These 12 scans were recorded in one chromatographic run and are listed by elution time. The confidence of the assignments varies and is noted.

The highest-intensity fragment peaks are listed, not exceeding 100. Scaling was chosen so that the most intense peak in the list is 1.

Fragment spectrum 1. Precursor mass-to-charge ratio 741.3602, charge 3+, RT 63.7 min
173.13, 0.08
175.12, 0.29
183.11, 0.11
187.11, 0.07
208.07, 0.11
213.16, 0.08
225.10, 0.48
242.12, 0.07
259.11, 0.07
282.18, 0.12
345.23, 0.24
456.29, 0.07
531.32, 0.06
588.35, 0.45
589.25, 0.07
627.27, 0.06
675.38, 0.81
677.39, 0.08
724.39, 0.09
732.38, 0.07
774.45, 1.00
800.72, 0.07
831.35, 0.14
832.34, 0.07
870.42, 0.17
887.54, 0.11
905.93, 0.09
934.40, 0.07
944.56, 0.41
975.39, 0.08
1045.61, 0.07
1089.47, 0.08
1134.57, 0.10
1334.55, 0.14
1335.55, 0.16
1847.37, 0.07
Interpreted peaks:
175.12 y1 +R
531.32 y5
588.35 y6 +G
675.38 y7 +S
774.45 y8 +V
887.54 y9 +I
944.56 y10 +G
1045.61 y11 +T
225.10 b2 +SH
831.35 b8
975.39 b10 +SG
1334.55 b14
187.11 int(VS)
213.16 int(IV)
259.11 int(SGN)
1335.55 b14 isotope
Hits: {"SHPGMSYASGNSTGIVSGATLAR as its M+1 isotope": 0.99}

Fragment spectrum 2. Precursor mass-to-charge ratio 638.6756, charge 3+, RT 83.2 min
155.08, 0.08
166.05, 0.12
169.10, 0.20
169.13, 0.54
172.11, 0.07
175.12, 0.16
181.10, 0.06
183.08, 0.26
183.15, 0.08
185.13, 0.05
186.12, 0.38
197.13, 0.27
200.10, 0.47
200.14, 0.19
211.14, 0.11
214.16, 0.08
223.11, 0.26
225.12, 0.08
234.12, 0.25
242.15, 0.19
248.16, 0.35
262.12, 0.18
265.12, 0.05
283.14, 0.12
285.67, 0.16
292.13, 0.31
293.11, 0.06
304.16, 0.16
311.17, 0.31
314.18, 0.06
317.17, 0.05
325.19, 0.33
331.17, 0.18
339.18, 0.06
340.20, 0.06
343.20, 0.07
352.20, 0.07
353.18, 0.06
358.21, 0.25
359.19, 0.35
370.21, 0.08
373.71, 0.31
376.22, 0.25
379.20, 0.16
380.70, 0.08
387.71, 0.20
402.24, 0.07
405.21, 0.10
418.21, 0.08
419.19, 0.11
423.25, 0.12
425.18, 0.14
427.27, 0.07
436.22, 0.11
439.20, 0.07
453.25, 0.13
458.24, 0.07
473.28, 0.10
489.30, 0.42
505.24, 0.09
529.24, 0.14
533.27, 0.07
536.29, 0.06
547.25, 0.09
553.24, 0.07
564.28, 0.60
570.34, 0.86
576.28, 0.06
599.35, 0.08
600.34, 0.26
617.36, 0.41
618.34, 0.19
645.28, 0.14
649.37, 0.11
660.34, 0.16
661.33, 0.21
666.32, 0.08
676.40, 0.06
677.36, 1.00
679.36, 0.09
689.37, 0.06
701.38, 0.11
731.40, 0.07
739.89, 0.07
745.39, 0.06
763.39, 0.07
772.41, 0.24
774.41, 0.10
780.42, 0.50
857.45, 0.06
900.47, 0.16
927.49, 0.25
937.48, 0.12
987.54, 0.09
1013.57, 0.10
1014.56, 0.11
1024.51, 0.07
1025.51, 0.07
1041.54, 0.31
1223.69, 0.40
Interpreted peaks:
248.16 y2 +TK
376.22 y3 +Q
489.30 y4 +I
617.36 y5 +Q
780.42 y6 +Y
927.49 y7 +F
1041.54 y8 +N
436.22 b3 +SYK[+57.0215]
564.28 b4 +Q
677.36 b5 +L
339.18 b5++
774.41 b6 +P
387.71 b6++
358.21 y3-H2O
359.19 y3-NH3
599.35 y5-H2O
600.34 y5-NH3
1024.51 y8-NH3
418.21 b3-H2O
419.19 b3-NH3
547.25 b4-NH3
660.34 b5-NH3
379.20 b6-NH3++
223.11 a2
311.17 int(PVN)
325.19 int(IQT-H2O)
343.20 int(IQT)
370.21 int(QIQ)
405.21 int(YQI)
425.18 int(NFY)
439.20 int(FYQ)
458.24 int(PVNF)
533.27 int(YQIQ)
553.24 int(NFYQ)
1025.51 y8-NH3 isotope
Hits: {"SYK[+57.0215]QLPVNFYQIQTK": 0.45, "[+57.0215]-SYKQLPVNFYQIQTK": 0.30}
Too few site-determining ions to place the modification firmly.

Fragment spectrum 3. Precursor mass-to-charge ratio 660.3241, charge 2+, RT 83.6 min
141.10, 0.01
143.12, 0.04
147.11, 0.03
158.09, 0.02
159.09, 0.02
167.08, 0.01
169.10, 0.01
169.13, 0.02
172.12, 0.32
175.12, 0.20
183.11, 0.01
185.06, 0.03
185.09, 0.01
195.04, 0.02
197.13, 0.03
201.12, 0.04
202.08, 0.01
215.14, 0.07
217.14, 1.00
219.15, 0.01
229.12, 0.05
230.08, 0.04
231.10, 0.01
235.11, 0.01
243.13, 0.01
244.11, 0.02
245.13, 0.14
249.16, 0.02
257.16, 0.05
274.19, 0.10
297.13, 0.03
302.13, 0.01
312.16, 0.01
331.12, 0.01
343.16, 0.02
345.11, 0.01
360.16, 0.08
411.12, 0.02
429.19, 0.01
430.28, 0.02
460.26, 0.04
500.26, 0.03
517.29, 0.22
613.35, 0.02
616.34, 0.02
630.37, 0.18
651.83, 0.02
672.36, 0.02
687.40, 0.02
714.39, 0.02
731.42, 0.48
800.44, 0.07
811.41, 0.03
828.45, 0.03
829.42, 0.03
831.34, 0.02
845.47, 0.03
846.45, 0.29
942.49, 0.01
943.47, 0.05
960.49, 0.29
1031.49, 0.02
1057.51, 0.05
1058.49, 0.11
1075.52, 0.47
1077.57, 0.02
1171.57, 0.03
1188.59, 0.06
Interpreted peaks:
175.12 y1 +R
274.19 y2 +V
460.26 y3 +W
517.29 y4 +G
630.37 y5 +I
731.42 y6 +T
846.45 y7 +N[+0.9840]
960.49 y8 +N
1075.52 y9 +D
1188.59 y10 +L
245.13 b2 +ML
360.16 b3 +D
158.09 y1-NH3
257.16 y2-NH3
500.26 y4-NH3
613.35 y5-NH3
714.39 y6-NH3
829.42 y7-NH3
942.49 y8-H2O
943.47 y8-NH3
1057.51 y9-H2O
1058.49 y9-NH3
1171.57 y10-NH3
217.14 a2
197.13 int(TI-H2O)
201.12 int(LD-CO)
202.08 int(DN-CO)
215.14 int(TI)
229.12 int(LD)
230.08 int(DN)
244.11 int(GW)
331.12 int(NN[+0.9840]T)
345.11 int(DNN[+0.9840])
159.09 imm. W
Hits: {"MLDNN[+0.9840]TIGWVR": 0.99}

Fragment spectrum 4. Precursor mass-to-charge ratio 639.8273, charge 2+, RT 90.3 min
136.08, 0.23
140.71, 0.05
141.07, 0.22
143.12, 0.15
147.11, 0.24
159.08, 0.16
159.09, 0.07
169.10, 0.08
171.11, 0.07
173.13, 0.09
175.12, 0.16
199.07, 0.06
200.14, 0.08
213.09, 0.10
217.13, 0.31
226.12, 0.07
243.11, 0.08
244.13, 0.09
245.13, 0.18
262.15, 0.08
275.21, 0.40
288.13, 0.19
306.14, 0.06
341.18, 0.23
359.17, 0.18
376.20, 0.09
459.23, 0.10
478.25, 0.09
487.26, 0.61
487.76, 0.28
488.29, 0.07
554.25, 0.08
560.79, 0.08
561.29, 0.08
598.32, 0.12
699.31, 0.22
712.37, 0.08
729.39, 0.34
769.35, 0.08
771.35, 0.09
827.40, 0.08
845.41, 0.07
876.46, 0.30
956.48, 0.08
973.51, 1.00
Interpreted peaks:
147.11 y1 +K
275.21 y2 +K
729.39 y6
876.46 y7 +F
973.51 y8 +P
487.26 y8++
560.79 y9++ +F
159.08 b2 +GT
306.14 b3 +F
598.32 y5-NH3
712.37 y6-NH3
956.48 y8-NH3
478.25 y8-H2O++
141.07 b2-H2O
288.13 b3-H2O
213.09 int(PD)
217.13 int(FP-CO)
226.12 int(QP)
243.11 int(NQ)
244.13 int(DK)
245.13 int(FP)
341.18 int(PDK)
359.17 int(PFN)
699.31 int(PFNQPD)
561.29 y9++ isotope
Hits: {"GTFPFNQPDKK": 0.99}

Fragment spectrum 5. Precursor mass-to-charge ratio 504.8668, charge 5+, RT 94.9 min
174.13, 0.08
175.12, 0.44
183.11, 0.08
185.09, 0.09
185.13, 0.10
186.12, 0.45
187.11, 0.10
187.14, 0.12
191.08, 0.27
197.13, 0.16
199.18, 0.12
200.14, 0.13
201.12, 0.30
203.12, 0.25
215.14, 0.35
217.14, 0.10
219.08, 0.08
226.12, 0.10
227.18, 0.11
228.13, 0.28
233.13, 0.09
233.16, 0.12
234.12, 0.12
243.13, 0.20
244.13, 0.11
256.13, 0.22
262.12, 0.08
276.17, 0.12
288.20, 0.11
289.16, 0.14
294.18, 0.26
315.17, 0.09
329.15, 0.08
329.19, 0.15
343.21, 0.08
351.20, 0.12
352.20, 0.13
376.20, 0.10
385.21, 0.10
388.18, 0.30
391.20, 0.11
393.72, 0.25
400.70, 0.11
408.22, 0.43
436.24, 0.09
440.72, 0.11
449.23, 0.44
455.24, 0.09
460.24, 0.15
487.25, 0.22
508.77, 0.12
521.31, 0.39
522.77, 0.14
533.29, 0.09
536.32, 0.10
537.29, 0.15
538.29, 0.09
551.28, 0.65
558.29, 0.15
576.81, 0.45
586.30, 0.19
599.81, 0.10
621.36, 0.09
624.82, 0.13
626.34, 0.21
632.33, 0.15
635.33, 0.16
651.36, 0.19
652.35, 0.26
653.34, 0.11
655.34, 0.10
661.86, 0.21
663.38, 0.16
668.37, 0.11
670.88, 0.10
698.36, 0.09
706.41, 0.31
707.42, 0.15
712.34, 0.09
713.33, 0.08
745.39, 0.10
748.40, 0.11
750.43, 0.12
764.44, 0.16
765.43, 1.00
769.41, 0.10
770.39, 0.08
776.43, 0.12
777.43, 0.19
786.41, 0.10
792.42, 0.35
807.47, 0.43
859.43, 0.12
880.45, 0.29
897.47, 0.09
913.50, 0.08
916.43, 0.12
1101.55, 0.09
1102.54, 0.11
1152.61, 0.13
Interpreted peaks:
294.18 y2 +FK
408.22 y3 +N
521.31 y4 +L
668.37 y5 +F
765.43 y6 +P
880.45 y7 +D
533.29 y8++ +K[+57.0215]
1152.61 y9 +S
576.81 y9++
626.34 y10++ +V
661.86 y11++ +A
186.12 b2 +GK
315.17 b3 +E
698.36 b6 +VFH
769.41 b7 +A
385.21 b7++
897.47 b8 +Q
449.23 b8++
522.77 b9++ +F
1101.55 b10 +G
551.28 b10++
599.81 b11++ +P
635.33 b12++ +A
276.17 y2-H2O
391.20 y3-NH3
651.36 y5-NH3
748.40 y6-NH3
653.34 y11-NH3++
376.20 b7-H2O++
440.72 b8-NH3++
226.12 int(GPA)
388.18 int(SK[+57.0215]D)
455.24 int(VFHA)
487.25 int(VSK[+57.0215]D)
655.34 int(PAVSK[+57.0215]D)
Hits: {"GKEVFHAQFGPAVSK[+57.0215]DPFLNFK": 0.75}

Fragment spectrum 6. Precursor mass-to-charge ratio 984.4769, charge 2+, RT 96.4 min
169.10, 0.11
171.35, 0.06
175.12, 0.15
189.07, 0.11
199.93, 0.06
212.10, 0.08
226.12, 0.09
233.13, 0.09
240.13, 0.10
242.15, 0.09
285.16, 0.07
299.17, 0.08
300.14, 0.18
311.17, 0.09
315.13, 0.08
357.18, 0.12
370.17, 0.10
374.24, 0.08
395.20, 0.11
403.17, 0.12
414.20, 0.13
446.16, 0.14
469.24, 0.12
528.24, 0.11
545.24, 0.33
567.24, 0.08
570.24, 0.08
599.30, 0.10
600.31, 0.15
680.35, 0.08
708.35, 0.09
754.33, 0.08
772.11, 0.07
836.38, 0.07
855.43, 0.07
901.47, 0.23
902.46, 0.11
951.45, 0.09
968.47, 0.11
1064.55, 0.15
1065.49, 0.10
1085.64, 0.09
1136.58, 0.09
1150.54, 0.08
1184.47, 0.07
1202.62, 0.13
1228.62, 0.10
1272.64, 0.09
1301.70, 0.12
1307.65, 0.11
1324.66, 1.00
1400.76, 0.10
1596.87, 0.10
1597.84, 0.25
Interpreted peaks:
374.24 y3 +NLK
901.47 y9
1064.55 y10 +Y
1324.66 y12 +PY
189.07 b2 +GM
403.17 b4 +VD
545.24 b6 +AA
600.31 y5-NH3
1307.65 y12-NH3
242.15 int(AAV)
414.20 int(GIQN[+0.9840])
Hits: {"GMVDAAVPYYGGGIQN[+0.9840]NLK": 0.80}

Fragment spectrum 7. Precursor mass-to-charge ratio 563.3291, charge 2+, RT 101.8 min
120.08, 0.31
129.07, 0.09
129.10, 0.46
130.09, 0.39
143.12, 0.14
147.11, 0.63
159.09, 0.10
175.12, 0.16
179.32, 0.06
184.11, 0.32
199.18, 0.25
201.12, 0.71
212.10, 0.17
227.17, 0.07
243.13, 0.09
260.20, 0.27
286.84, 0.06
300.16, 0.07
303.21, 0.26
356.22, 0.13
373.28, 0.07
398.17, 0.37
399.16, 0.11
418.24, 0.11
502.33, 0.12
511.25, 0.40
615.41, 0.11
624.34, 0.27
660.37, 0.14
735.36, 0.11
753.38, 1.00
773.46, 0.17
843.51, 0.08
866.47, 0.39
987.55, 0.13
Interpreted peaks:
147.11 y1 +K
260.20 y2 +I
373.28 y3 +L
502.33 y4 +E
615.41 y5 +I
212.10 b2 +QT[-18.0106]
398.17 b4 +AD
511.25 b5 +L
624.34 b6 +I
753.38 b7 +E
866.47 b8 +L
129.10 y1-H2O
130.09 y1-NH3
735.36 b7-H2O
184.11 a2
199.18 int(LI-CO)
227.17 int(LI)
243.13 int(IE)
356.22 int(LIE)
Hits: {"QT[-18.0106]ADLIELIK": 0.75, "QTAD[-18.0106]LIELIK": 0.10}
Too few site-determining ions to place the modification firmly.

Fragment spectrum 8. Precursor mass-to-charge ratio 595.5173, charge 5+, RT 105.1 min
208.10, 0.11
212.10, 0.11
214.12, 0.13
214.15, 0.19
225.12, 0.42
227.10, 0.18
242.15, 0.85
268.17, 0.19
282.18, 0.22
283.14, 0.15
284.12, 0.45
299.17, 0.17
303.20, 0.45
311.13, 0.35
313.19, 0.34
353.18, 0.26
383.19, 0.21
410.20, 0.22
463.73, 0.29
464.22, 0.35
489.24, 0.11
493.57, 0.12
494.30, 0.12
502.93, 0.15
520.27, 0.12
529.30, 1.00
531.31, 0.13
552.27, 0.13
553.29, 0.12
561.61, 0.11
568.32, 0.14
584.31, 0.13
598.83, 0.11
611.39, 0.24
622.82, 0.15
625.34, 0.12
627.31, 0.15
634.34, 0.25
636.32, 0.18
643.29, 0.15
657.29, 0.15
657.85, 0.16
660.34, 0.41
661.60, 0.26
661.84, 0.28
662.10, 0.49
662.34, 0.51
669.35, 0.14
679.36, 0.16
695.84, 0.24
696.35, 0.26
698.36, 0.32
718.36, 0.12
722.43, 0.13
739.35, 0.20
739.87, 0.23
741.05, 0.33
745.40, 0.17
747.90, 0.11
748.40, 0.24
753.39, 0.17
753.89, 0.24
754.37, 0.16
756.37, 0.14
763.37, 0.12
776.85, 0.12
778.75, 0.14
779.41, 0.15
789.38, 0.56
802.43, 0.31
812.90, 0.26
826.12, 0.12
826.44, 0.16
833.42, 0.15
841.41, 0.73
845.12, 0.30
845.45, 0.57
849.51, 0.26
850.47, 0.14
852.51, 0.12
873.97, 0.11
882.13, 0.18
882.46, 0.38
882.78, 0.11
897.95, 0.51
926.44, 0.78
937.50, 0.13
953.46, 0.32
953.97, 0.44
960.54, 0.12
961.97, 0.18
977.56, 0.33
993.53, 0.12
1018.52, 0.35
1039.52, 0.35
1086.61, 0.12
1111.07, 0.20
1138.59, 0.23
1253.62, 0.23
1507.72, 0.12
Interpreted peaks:
303.20 y3 +GVK
529.30 y5 +PE
660.34 y6 +M
789.38 y7 +E
926.44 y8 +H
463.73 y8++
1039.52 y9 +I
520.27 y9++
1138.59 y10 +V
1253.62 y11 +D
627.31 y11++
695.84 y12++ +H
464.22 y12+++
739.35 y13++ +S
812.90 y14++ +F
841.41 y15++ +G
897.95 y16++ +L
961.97 y17++ +Q
1018.52 y18++ +L
1111.07 y19++ +K[+57.0215]
741.05 y19+++
778.75 y20+++ +L
802.43 y21+++ +A
845.12 y23+++ +GA
313.19 b3 +AQL
953.46 y17-NH3++
552.27 b6-NH3
284.12 int(PEG)
299.17 int(LQG)
383.19 int(PEGV)
696.35 y12++ isotope
845.45 y23+++ isotope
953.97 y17-NH3++ isotope
Hits: {"AQLQGAALK[+57.0215]LQLGFSHDVIHEMPEGVK": 0.70}

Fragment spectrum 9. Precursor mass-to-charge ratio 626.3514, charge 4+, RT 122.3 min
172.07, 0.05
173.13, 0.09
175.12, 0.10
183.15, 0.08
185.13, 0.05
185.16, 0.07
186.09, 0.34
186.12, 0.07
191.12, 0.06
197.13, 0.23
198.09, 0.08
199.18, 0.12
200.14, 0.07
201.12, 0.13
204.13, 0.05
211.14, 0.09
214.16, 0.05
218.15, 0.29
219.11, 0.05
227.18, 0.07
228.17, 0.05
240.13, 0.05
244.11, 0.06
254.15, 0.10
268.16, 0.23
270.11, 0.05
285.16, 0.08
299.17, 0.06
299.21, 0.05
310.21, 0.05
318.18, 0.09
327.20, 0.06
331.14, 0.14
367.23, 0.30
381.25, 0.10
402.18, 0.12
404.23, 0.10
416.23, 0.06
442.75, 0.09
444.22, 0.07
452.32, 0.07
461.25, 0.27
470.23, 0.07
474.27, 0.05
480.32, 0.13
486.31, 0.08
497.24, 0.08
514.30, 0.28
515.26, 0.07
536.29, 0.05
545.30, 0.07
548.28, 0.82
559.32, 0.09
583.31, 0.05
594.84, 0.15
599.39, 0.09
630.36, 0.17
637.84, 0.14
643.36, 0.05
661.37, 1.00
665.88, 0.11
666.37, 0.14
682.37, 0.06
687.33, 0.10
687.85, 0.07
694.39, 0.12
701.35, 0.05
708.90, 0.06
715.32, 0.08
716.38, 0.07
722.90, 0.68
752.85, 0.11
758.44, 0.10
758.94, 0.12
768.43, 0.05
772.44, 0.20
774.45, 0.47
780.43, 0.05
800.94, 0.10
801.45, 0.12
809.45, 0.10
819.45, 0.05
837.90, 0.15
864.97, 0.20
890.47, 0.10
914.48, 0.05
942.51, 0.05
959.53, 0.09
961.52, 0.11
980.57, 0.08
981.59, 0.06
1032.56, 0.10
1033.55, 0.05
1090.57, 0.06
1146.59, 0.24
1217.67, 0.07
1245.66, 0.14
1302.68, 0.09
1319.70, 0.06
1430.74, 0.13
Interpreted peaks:
218.15 y2 +AK
404.23 y3 +W
461.25 y4 +G
548.28 y5 +S
661.37 y6 +L
774.45 y7 +I
959.53 y9 +GQ
299.21 b3 +AVK
768.43 b8
980.57 b10 +LV
559.32 b11++ +H
594.84 b12++ +A
630.36 b13++ +A
665.88 b14++ +A
694.39 b15++ +G
722.90 b16++ +G
772.44 b17++ +V
800.94 b18++ +G
864.97 b19++ +Q
200.14 y2-H2O
201.12 y2-NH3
444.22 y4-NH3
643.36 y6-H2O
442.75 y8-H2O++
942.51 y9-NH3
186.09 int(GQ)
199.18 int(IL-CO)
227.18 int(IL)
228.17 int(VK)
244.11 int(GW)
270.11 int(PGD)
285.16 int(VGQ)
299.17 int(GQI)
331.14 int(SGW)
402.18 int(SGWA)
801.45 b18++ isotope
Hits: {"AVKPGDTVLVHAAAGGVGQILSGWAK": 0.99}

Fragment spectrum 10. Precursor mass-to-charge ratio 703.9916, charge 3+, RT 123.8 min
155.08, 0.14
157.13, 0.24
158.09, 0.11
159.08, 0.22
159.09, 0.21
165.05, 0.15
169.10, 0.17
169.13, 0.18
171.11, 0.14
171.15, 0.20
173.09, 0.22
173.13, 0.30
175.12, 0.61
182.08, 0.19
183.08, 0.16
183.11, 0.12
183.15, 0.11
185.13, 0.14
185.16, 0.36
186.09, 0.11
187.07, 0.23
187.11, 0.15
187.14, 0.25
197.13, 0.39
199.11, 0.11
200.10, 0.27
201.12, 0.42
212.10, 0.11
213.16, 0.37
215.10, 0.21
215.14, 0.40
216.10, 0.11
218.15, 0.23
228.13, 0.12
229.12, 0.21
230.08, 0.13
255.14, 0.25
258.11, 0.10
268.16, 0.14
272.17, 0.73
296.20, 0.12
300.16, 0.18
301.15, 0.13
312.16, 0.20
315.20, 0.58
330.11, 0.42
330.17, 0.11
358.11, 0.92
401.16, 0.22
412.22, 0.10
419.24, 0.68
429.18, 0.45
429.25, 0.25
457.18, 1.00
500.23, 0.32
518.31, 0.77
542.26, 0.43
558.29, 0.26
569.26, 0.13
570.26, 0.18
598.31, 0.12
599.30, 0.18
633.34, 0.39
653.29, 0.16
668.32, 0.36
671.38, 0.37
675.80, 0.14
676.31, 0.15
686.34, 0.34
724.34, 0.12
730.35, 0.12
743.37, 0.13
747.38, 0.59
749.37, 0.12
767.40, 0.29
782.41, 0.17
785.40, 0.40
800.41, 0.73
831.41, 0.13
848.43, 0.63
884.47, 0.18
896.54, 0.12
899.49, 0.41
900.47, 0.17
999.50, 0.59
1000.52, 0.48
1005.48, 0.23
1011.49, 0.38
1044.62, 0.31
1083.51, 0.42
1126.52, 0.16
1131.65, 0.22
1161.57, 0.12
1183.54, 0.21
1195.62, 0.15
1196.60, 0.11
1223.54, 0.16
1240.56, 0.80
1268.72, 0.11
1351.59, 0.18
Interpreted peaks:
175.12 y1 +R
272.17 y2 +P
419.24 y3 +F
518.31 y4 +V
633.34 y5 +D
747.38 y6 +N
848.43 y7 +T
1011.49 y8 +Y
1126.52 y9 +D
1183.54 y10 +G
1240.56 y11 +G
358.11 b3 +C[+39.9949]DV
457.18 b4 +V
570.26 b5 +L
158.09 y1-NH3
255.14 y2-NH3
730.35 y6-NH3
831.41 y7-NH3
1223.54 y11-NH3
1351.59 y12-NH3
675.80 y12-H2O++
676.31 y12-NH3++
653.29 b6-H2O
724.34 b7-H2O
330.11 a3
429.18 a4
542.26 a5
230.08 int(GGD)
301.15 int(TAQ)
Hits: {"C[+39.9949]DVVLTAQGGDYTNDVFPR": 0.70}

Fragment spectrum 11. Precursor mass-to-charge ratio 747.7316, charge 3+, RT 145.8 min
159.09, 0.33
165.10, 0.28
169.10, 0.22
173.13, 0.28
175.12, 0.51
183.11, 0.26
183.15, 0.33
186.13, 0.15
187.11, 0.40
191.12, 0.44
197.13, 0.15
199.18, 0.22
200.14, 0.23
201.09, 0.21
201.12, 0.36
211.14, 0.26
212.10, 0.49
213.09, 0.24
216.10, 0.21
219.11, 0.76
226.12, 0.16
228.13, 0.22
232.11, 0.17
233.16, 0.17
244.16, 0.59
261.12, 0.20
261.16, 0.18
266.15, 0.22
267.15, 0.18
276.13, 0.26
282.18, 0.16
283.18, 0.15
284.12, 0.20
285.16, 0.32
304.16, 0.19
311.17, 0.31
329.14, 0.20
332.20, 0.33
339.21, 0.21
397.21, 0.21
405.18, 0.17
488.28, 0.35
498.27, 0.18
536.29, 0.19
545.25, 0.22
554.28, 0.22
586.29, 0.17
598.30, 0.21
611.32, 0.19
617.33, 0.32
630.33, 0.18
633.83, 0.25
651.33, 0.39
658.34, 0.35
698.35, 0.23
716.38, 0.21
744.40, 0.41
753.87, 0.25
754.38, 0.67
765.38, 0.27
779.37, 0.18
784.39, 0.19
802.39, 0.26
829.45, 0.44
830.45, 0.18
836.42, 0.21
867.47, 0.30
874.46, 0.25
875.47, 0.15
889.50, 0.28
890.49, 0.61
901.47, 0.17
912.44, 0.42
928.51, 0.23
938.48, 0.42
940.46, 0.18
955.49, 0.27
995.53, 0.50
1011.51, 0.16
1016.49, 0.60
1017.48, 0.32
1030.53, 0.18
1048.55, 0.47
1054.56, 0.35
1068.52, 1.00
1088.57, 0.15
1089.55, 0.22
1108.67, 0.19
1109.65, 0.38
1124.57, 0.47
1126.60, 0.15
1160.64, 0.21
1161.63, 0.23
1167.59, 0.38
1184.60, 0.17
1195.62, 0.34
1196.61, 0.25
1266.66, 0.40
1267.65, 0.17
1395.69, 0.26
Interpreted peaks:
244.16 y2 +PK
829.45 y8
928.51 y9 +V
1088.57 y10 +C[+57.0215]
169.10 b2 +AP
284.12 b3 +N[+0.9840]
744.40 b7
955.49 b9 +PN
1054.56 b10 +V
889.50 y17-NH3++
1395.69 b13-NH3
159.09 imm. W
Hits: {"APN[+0.9840]YLALPNVVC[+57.0215]VGGSWVVPK": 0.50}

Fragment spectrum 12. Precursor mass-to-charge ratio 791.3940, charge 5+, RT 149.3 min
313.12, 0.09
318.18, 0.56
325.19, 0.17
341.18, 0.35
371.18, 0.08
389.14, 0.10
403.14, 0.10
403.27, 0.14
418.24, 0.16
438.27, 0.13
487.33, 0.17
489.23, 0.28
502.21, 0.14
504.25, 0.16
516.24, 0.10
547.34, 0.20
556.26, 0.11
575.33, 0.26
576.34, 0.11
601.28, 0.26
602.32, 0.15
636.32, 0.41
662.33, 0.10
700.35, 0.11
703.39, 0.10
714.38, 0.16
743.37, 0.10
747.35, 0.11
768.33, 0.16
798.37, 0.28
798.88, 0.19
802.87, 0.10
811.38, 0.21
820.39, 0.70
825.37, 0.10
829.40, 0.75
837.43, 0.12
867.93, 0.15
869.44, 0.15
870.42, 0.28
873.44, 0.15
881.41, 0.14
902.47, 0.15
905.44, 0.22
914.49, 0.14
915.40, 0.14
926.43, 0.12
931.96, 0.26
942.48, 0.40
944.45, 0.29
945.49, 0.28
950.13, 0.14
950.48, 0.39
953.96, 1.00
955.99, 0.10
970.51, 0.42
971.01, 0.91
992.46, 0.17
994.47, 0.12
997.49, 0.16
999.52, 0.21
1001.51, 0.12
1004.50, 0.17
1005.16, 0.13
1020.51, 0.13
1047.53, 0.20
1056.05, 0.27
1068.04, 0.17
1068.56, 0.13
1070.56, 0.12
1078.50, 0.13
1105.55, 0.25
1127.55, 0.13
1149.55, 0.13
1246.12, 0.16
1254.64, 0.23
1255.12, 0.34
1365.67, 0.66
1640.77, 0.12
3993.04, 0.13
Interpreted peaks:
487.33 y4
703.39 y6 +TD
820.39 y14++
905.44 y16++ +AV
953.96 y17++ +P
1068.04 y19++ +DI
1149.55 y20++ +Y
1254.64 y22++ +PI
950.13 y25+++ +PDK
1004.50 y26+++ +Y
601.28 b6
700.35 b7 +V
829.40 b8 +E
942.48 b9 +L
1105.55 b10 +Y
1001.51 y18-H2O++
1246.12 y22-NH3++
811.38 b8-H2O
914.49 a9
341.18 int(PDK)
371.18 int(PIC[+57.0215])
403.14 int(GGQC[+57.0215])
489.23 int(LYPD)
504.25 int(YPDK)
602.32 int(PIYDI)
714.38 int(PDKPIY)
Hits: {"VVGGQC[+57.0215]VELYPDKPIYDIPAVPIC[+57.0215]TGQELTDNLLK + a calcium ion in place of two protons (+37.947 Da) (site open)": 0.40}

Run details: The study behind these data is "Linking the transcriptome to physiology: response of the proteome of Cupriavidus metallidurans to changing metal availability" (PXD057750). The analysed material came from Cupriavidus metallidurans CH34. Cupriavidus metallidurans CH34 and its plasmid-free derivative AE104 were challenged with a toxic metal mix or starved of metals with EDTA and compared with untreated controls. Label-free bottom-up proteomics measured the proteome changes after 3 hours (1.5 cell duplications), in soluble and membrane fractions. Conditions of this sample: medium: Tris-buffered mineral salt medium with sodium gluconate. The protein sample was treated with trypsin for digestion. Which instrument and fragmentation? Orbitrap Exploris 480 and HCD.